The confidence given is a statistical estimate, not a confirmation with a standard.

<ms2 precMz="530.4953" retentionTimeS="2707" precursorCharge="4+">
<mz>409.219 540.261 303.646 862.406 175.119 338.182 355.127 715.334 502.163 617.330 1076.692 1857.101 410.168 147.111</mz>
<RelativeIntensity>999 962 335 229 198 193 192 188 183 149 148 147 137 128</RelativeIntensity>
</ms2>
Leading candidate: EGEGM[Oxidation]VFKDRDEAVMAYR, possible, 60%
Observed mass: 2117.952 Da
Annotation: 409.219 [y3], 540.261 [y4], 175.119 [y1], 338.182 [y2], 355.127 [b4-H2O], 502.163 [b5-H2O]

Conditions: Sample: Streptococcus mutans serotype C. For digestion, trypsin was used. Tandem mass spectra were obtained on Q Exactive HF.